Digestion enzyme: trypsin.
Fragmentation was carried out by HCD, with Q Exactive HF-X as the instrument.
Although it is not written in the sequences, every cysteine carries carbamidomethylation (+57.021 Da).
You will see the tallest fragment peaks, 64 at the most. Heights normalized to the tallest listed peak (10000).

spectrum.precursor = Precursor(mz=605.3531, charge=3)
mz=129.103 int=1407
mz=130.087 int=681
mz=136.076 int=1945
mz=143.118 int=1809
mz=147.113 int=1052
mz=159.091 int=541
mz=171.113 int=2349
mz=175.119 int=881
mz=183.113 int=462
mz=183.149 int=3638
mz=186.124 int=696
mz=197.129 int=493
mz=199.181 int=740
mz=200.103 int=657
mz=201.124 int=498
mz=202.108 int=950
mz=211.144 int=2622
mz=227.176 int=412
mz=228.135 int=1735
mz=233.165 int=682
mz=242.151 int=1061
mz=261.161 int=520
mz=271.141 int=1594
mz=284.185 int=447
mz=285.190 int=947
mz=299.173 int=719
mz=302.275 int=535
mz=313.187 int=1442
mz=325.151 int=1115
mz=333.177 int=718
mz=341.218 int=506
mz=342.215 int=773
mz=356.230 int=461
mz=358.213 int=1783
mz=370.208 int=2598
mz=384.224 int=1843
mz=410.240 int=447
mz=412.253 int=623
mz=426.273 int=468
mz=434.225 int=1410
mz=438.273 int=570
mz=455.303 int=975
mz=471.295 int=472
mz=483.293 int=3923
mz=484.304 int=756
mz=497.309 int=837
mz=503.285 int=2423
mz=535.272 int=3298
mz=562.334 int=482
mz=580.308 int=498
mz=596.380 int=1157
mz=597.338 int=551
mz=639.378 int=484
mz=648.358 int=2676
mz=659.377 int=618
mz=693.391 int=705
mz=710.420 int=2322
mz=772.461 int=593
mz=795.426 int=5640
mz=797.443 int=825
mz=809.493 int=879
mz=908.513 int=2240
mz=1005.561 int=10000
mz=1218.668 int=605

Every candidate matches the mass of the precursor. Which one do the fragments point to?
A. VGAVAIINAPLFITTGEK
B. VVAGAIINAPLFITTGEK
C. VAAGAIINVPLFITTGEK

C. b and y ions matched in the spectrum: 11 for A, 10 for B and 18 for C.

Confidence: high, 99%
Fragment annotation: [(129.103, "y1-H2O"), (130.087, "y1-NH3"), (143.118, "a2"), (147.113, "y1"), (171.113, "b2"), (183.149, "int. PL-CO"), (197.129, "int. VP"), (199.181, "int. II-CO"), (200.103, "int. AAG"), (211.144, "int. PL"), (227.176, "int. II"), (228.135, "int. IN"), (233.165, "int. LF-CO"), (242.151, "b3"), (261.161, "int. LF"), (271.141, "int. AAGA"), (299.173, "b4"), (313.187, "int. AGAI"), (333.177, "y3"), (341.218, "int. IIN"), (342.215, "a5"), (358.213, "int. PLF"), (370.208, "b5"), (412.253, "int. AIIN"), (434.225, "y4"), (471.295, "int. PLFI"), (483.293, "b6"), (503.285, "y9++"), (535.272, "y5"), (596.380, "b7"), (648.358, "y6"), (693.391, "b8-NH3"), (710.420, "b8"), (795.426, "y7"), (809.493, "b9"), (908.513, "y8"), (1005.561, "y9"), (1218.668, "y11")]